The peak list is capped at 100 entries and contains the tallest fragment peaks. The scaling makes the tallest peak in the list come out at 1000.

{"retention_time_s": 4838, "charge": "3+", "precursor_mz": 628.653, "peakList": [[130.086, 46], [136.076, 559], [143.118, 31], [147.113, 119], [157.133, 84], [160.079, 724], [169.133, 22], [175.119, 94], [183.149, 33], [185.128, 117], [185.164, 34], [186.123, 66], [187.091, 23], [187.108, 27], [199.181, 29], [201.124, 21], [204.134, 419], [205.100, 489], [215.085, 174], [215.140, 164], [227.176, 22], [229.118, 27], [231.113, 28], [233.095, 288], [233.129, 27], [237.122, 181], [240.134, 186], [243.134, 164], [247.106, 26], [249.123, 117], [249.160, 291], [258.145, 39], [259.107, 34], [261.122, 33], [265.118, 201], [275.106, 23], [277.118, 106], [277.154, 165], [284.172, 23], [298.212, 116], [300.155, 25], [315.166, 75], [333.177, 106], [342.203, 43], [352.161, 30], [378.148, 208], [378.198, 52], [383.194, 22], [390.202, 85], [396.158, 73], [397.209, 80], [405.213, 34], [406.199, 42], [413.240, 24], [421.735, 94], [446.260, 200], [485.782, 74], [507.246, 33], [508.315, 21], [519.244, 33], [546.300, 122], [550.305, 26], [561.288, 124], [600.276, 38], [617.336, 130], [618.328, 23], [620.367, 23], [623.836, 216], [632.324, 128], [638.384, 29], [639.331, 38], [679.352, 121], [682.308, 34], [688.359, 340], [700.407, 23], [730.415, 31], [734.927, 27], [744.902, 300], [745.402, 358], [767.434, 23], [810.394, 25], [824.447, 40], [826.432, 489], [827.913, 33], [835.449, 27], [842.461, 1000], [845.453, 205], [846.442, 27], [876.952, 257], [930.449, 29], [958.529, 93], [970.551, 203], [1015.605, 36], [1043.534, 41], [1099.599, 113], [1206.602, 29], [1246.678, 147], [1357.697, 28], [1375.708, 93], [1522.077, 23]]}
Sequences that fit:
  MTYLEFEKPLADLEGK (prob. 99%)
Theoretical neutral mass: 1882.9387 Da
Bond coverage: 15 of 15
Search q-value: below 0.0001
Source protein: Acetyl-coenzyme A carboxylase carboxyl transferase subunit alpha (accA, A1B4I6)
Taxon: Paracoccus denitrificans
Neutral mass: 1882.937 Da
Residues the ladder does not order: none
Annotation: y1-NH3 at 130.086, Imm-Y at 136.076, y1 at 147.113, int. LA-CO at 157.133, int. LA at 185.128, y2-H2O at 186.123, y2-NH3 at 187.108, int. DL-CO at 201.124, y2 at 204.134, a2 at 205.100, b2-H2O at 215.085, int. LE-CO at 215.140, int. DL at 229.118, b2 at 233.095, int. TY-CO at 237.122, int. EK-H2O at 240.134, int. LE at 243.134, int. TY-H2O at 247.106, int. EF-CO at 249.123, int. YL-CO at 249.160, int. EK at 258.145, int. EF-H2O at 259.107, int. TY at 265.118, int. EF at 277.118, int. YL at 277.154, int. LAD at 300.155, y3-H2O at 315.166, y3 at 333.177, b3-H2O at 378.148, int. LEF at 390.202, b3 at 396.158, int. PLAD at 397.209, int. FEK at 405.213, int. YLE at 406.199, int. LADL at 413.240, y8++ at 421.735, y4 at 446.260, y9++ at 485.782, int. TYLE at 507.246, int. LEFE at 519.244, y10++ at 550.305, y5 at 561.288, y11++ at 623.836, y6 at 632.324, int. PLADLE at 639.331, y12-H2O++ at 679.352, y12++ at 688.359, y13++ at 744.902, y7 at 745.402, y8-H2O at 824.447, y14++ at 826.432, y8 at 842.461, y15++ at 876.952, y9 at 970.551, y10 at 1099.599, y11 at 1246.678, y12-H2O at 1357.697, y12 at 1375.708

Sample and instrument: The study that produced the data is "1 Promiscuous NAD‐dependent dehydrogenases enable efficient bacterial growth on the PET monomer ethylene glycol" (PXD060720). The sample originates from Paracoccus denitrificans SD1. Sample conditions: material: cells. The protein sample was treated with trypsin for digestion. Spectra were acquired by HCD fragmentation; the instrument was Orbitrap Exploris 480.